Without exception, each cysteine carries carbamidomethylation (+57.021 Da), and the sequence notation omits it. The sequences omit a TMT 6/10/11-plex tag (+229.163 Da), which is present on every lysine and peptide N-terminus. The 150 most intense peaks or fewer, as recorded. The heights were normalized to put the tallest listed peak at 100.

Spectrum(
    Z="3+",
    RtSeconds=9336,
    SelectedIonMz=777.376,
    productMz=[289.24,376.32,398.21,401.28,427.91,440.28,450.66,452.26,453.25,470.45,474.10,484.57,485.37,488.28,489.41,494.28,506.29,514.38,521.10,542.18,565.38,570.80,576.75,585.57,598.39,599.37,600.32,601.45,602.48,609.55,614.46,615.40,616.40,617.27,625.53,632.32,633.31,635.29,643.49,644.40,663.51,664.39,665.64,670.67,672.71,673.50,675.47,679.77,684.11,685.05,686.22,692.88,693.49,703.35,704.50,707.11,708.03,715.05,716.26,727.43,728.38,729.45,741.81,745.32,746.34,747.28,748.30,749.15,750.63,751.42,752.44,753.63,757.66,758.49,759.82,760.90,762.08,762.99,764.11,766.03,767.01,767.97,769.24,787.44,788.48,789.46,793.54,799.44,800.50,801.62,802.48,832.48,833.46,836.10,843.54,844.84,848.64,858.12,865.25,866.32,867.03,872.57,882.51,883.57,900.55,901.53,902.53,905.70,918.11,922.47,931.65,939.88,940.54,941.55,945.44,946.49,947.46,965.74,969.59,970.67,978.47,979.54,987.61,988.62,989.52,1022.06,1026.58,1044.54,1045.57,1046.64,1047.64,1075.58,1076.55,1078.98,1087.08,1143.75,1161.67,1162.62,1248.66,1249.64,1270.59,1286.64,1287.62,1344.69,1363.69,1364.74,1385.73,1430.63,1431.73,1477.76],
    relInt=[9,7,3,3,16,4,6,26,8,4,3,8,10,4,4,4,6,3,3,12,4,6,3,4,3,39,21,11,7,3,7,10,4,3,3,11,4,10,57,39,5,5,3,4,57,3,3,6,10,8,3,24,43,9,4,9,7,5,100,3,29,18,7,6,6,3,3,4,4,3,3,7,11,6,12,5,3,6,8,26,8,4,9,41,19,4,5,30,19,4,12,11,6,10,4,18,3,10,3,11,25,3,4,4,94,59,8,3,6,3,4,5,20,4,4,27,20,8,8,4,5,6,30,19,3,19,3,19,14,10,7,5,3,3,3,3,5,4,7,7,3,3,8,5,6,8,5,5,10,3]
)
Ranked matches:
* EELN[+0.9840]AISGPNEFAEFYNR - fairly high, 95%
Modified residues: deamidation on N4; Elemental formula: C101[13C]4H153N24[15N]O35; Monoisotopic mass: 2329.1065 Da; Matched intensity: 49%; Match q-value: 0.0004; From protein: Splicing factor 3A subunit 3 (SF3A3, Q12874); Precursor neutral mass: 2329.106 Da
Fragment assignments: 289.24 (y2), 452.26 (y3), 453.25 (y3 isotope), 488.28 (b2), 599.37 (y4), 643.49 (y10^2+), 672.71 (y11^2+), 684.11 (b11-H2O^2+), 692.88 (b11^2+), 716.26 (y12^2+ or b4), 728.38 (y5), 757.66 (b12-H2O^2+), 787.44 (b5), 788.48 (b5 isotope), 799.44 (y6), 800.50 (y6 isotope), 866.32 (b14^2+), 882.51 (b6-H2O), 900.55 (b6), 901.53 (b6 isotope), 946.49 (y7), 947.46 (y7 isotope), 969.59 (b7-H2O), 970.67 (b7-H2O isotope), 987.61 (b7), 988.62 (b7 isotope), 1026.58 (b8-H2O), 1044.54 (b8), 1045.57 (b8 isotope), 1075.58 (y8), 1076.55 (y8 isotope), 1286.64 (y10), 1430.63 (y12)

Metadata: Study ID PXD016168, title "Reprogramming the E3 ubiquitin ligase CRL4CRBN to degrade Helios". The sample was obtained from Homo sapiens. Sample details: run type: fraction series; strain: Jurkat; material: cells; health: T-cell acute lymphoblastic leukemia cell line; time: 4 hours; tmt channels: vehicle (DMSO) x3, ALV1 1 µM, ALV2 1 µM; fraction: 22. The digestion used trypsin. Which instrument and fragmentation? Orbitrap Fusion Lumos and CID. MS2 resolution: low (0.5 m/z tolerance).